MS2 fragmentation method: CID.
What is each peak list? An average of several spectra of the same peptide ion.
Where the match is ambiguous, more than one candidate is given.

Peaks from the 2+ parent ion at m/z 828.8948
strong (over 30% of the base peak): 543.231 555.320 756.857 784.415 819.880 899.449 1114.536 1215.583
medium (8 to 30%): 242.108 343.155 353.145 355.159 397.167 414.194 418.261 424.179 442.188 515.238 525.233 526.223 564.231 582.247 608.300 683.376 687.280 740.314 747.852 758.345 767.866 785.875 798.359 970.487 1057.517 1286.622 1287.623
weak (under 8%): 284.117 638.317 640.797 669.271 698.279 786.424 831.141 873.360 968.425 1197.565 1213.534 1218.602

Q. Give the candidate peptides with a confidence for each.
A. {"SGPEATGSADTGAHLASK": "firm, 99%"}

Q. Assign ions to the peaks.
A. 242.108 = b3, 284.117 = internal-GPE, 353.145 = b4-H2O, 355.159 = internal-GPEA, 414.194 = a5, 418.261 = y4, 424.179 = b5-H2O, 442.188 = b5, 515.238 = a6, 525.233 = b6-H2O, 543.231 = b6, 555.320 = y5, 582.247 = b7-H2O, 608.300 = y13^2, 669.271 = b8-H2O, 683.376 = y7, 687.280 = b8, 740.314 = b9-H2O, 747.852 = y16-H2O^2, 756.857 = y16^2, 784.415 = y8, 819.880 = precursor-H2O^2, 873.360 = b10, 899.449 = y9, 970.487 = y10, 1057.517 = y11, 1114.536 = y12, 1197.565 = y13-H2O, 1215.583 = y13, 1286.622 = y14, 1287.623 = y14 isotope

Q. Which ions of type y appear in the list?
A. y4, y5, y7, y8, y9, y10, y11, y12, y13, y14 and y16.

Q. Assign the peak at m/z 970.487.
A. The m/z 970.487 peak is y10, meaning the last 10 residues (ADTGAHLASK), charge 1+.